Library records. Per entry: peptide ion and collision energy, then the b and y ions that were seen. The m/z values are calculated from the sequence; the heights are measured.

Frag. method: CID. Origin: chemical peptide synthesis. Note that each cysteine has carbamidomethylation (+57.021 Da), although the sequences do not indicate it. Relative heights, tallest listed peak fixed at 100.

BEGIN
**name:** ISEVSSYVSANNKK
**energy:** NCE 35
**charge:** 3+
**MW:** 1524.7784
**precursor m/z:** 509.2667
mz,rel. int. [%],Annotation
147.11,1,y1
195.13,1,y3(2+)
201.12,8,b2
252.15,1,y4(2+)
275.21,1,y2
287.67,1,y5(2+)
330.17,2,b3
331.19,1,y6(2+)
380.72,1,y7(2+)
389.25,1,y3
429.23,2,b4
462.25,1,y8(2+)
503.29,9,y4
516.27,1,b5
549.28,10,y10(2+)
574.33,1,y5
598.82,21,y11(2+)
603.30,1,b6
661.36,2,y6
690.34,1,b13(2+)
706.85,100,y13(2+)
760.43,1,y7
766.36,1,b7
865.43,1,b8
923.49,1,y8
952.46,1,b9
1010.53,1,y9
1097.56,1,y10
1137.54,1,b11
END

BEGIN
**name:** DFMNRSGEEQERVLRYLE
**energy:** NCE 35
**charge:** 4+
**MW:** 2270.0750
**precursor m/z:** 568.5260
mz,rel. int. [%],Annotation
261.14,1,y2
263.10,4,b2
316.86,1,y7(3+)
332.65,1,b5(2+)
347.20,1,y5(2+)
376.16,1,b6(2+)
394.14,1,b3
396.73,1,y6(2+)
402.56,1,y9(3+)
404.67,1,b7(2+)
424.21,1,y3
445.57,1,y10(3+)
469.20,1,b8(2+)
474.78,1,y7(2+)
488.59,1,y11(3+)
493.88,1,b12(3+)
507.59,1,y12(3+)
526.90,1,b13(3+)
533.72,1,b9(2+)
536.61,1,y13(3+)
539.31,5,y8(2+)
580.31,1,y4
588.64,2,y14(3+)
597.75,1,b10(2+)
603.34,1,y9(2+)
626.65,22,y15(3+)
662.27,1,b11(2+)
664.29,3,b5
667.86,2,y10(2+)
670.99,100,b16(3+)
693.39,1,y5
708.68,2,b17(3+)
719.36,1,y17(3+)
732.38,2,y11(2+)
740.32,1,b12(2+)
751.32,1,b6
760.89,2,y12(2+)
792.46,1,y6
804.40,2,y13(2+)
808.34,1,b7
846.39,1,b14(2+)
882.46,1,y14(2+)
924.44,1,b15(2+)
937.38,1,b8
939.48,1,y15(2+)
948.56,1,y7
1066.43,1,b9
1078.53,1,y17(2+)
1334.71,1,y10
END

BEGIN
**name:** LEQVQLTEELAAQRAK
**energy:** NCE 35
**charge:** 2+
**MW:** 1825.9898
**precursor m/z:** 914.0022
mz,rel. int. [%],Annotation
371.19,22,b3
374.25,11,y3
470.26,13,b4
502.31,18,y4
508.28,1,y9(2+)
558.80,1,y10(2+)
573.35,46,y5
598.32,10,b5
615.35,3,y11(2+)
644.38,55,y6
679.38,15,y12(2+)
711.40,18,b6
728.91,27,y13(2+)
757.47,43,y7
792.94,69,y14(2+)
805.43,3,b14(2+)
812.45,8,b7
840.95,6,b15(2+)
857.46,16,y15(2+)
886.51,53,y8
941.49,8,b8
1015.55,43,y9
1070.54,14,b9
1116.60,100,y10
1183.62,11,b10
1229.68,73,y11
1254.66,11,b11
1325.69,7,b12
1357.74,51,y12
1453.75,3,b13
1456.81,14,y13
1584.87,3,y14
1609.85,7,b14
1680.89,4,b15
1713.91,1,y15
END

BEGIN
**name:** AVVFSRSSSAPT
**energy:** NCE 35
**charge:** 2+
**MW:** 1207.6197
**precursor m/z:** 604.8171
mz,rel. int. [%],Annotation
171.11,1,b2
217.12,37,y2
270.18,5,b3
288.16,7,y3
353.18,1,y7(2+)
374.21,1,b7(2+)
375.19,2,y4
396.70,1,y8(2+)
417.25,2,b4
461.24,1,b9(2+)
462.22,1,y5
470.23,2,y9(2+)
496.76,3,b10(2+)
504.28,1,b5
519.76,16,y10(2+)
545.29,9,b11(2+)
549.25,3,y6
569.30,1,y11(2+)
660.38,4,b6
705.35,3,y7
747.41,3,b7
792.38,7,y8
834.45,10,b8
921.48,18,b9
939.45,12,y9
992.52,100,b10
1038.52,5,y10
1089.57,1,b11
END

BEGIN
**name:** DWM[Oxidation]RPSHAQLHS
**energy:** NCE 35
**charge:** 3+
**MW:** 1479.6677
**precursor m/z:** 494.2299
mz,rel. int. [%],Annotation
243.11,12,y2
278.15,2,y5(2+)
302.11,17,b2
303.13,6,b4(2+)
346.68,9,y6(2+)
356.19,7,y3
390.19,8,y7(2+)
395.17,11,b6(2+)
438.72,38,y8(2+)
449.15,15,b3
463.70,54,b7(2+)
484.25,19,y4
499.22,6,b8(2+)
516.77,23,y9(2+)
555.29,36,y5
563.25,59,b9(2+)
590.29,93,y10(2+)
605.25,11,b4
619.79,100,b10(2+)
683.33,39,y11(2+)
688.32,81,b11(2+)
692.35,6,y6
702.30,6,b5
779.38,3,y7
789.33,6,b6
876.43,3,y8
926.39,2,b7
997.43,1,b8
1032.53,1,y9
1125.49,1,b9
1238.57,1,b10
END

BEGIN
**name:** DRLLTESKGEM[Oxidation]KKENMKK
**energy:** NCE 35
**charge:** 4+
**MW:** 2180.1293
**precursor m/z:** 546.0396
mz,rel. int. [%],Annotation
193.11,1,b3(2+)
217.12,1,y5(3+)
272.14,3,b2
275.21,2,y2
300.18,2,b5(2+)
302.51,1,y7(3+)
315.18,1,b8(3+)
325.17,1,y5(2+)
334.19,1,b9(3+)
351.52,1,y8(3+)
364.70,1,b6(2+)
377.20,1,b10(3+)
385.22,5,b3
389.22,10,y6(2+)
394.54,1,y9(3+)
406.25,2,y3
408.22,1,b7(2+)
413.55,5,y10(3+)
426.21,2,b11(3+)
453.27,2,y7(2+)
456.24,4,y11(3+)
468.91,1,b12(3+)
472.26,6,b8(2+)
498.30,21,b4
511.61,31,b13(3+)
520.29,13,y4
528.27,9,y13(3+)
554.62,4,b14(3+)
561.95,3,y14(3+)
565.30,10,b10(2+)
591.30,5,y9(2+)
592.64,4,b15(3+)
599.35,17,b5
599.65,17,y15(3+)
619.82,40,y10(2+)
636.32,37,b16(3+)
637.34,15,y16(3+)
638.81,5,b11(2+)
649.33,18,y5
683.86,7,y11(2+)
689.37,3,y17(3+)
702.86,13,b12(2+)
727.38,11,y12(2+)
728.39,100,b6
766.91,2,b13(2+)
777.43,6,y6
791.90,2,y13(2+)
815.43,17,b7
831.43,2,b14(2+)
842.42,4,y14(2+)
888.45,3,b15(2+)
898.97,1,y15(2+)
905.52,1,y7
943.52,6,b8
953.97,13,b16(2+)
1000.54,1,b9
1018.02,1,b17(2+)
1033.56,1,y17(2+)
1052.56,1,y8
1129.58,1,b10
1181.60,1,y9
1238.62,1,y10
1276.62,1,b11
END

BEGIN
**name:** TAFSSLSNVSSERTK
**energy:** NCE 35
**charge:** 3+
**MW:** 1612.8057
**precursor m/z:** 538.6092
mz,rel. int. [%],Annotation
173.09,4,b2
202.63,1,y3(2+)
248.16,1,y2
267.16,1,y4(2+)
310.67,1,y5(2+)
320.16,1,b3
354.19,1,y6(2+)
404.26,1,y3
407.19,1,b4
460.74,1,y8(2+)
494.22,1,b5
504.26,1,y9(2+)
560.80,2,y10(2+)
604.32,6,y11(2+)
607.31,1,b6
620.34,1,y5
647.83,16,y12(2+)
694.34,1,b7
707.37,1,y6
721.37,100,y13(2+)
734.36,1,b14(2+)
756.89,3,y14(2+)
806.44,1,y7
808.38,1,b8
907.45,1,b9
920.48,1,y8
1007.51,1,y9
1210.56,1,b12
END

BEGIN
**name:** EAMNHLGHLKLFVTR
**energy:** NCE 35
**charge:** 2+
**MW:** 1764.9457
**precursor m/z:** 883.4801
mz,rel. int. [%],Annotation
276.17,2,y2
332.13,1,b3
375.24,6,y3
377.17,1,b7(2+)
438.79,1,y7(2+)
445.70,1,b8(2+)
446.17,1,b4
502.24,1,b9(2+)
507.32,1,y8(2+)
522.30,20,y4
535.83,1,y9(2+)
566.29,9,b10(2+)
583.23,11,b5
592.37,4,y10(2+)
622.83,1,b11(2+)
635.39,23,y5
660.90,28,y11(2+)
696.31,28,b6
696.37,28,b12(2+)
753.33,8,b7
763.48,27,y6
783.44,18,y13(2+)
796.42,3,b14(2+)
818.96,34,y14(2+)
876.57,29,y7
890.39,5,b8
1003.48,14,b9
1013.63,25,y8
1070.65,100,y9
1131.57,7,b10
1183.73,38,y10
1244.66,2,b11
1320.79,6,y11
1391.73,4,b12
1434.83,2,y12
1490.79,3,b13
1565.87,1,y13
1591.84,3,b14
END

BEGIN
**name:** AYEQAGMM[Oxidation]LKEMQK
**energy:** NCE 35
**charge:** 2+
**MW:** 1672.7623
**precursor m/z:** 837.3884
mz,rel. int. [%],Annotation
235.11,1,b2
275.17,6,y2
364.15,5,b3
406.21,22,y3
462.24,1,y7(2+)
492.21,6,b4
527.76,4,y8(2+)
535.25,38,y4
556.27,7,y9(2+)
563.25,17,b5
570.26,5,b10(2+)
591.79,11,y10(2+)
620.27,7,b6
634.79,10,b11(2+)
655.82,34,y11(2+)
663.35,31,y5
700.31,11,b12(2+)
720.34,58,y12(2+)
751.31,18,b7
764.34,9,b13(2+)
776.43,26,y6
801.87,31,y13(2+)
898.34,12,b8
923.47,29,y7
1011.43,16,b9
1054.51,21,y8
1111.53,100,y9
1139.52,15,b10
1182.57,46,y10
1268.56,31,b11
1310.63,9,y11
1399.61,28,b12
1439.67,5,y12
1527.66,13,b13
END

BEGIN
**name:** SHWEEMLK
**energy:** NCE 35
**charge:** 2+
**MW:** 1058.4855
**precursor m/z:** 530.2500
mz,rel. int. [%],Annotation
225.10,44,b2
260.20,13,y2
260.64,13,y4(2+)
270.61,4,b4(2+)
325.16,5,y5(2+)
335.14,1,b5(2+)
391.24,8,y3
400.66,4,b6(2+)
411.18,11,b3
418.20,3,y6(2+)
457.20,5,b7(2+)
486.73,39,y7(2+)
540.22,5,b4
649.32,17,y5
669.26,7,b5
800.30,11,b6
835.40,100,y6
913.39,13,b7
972.46,1,y7
END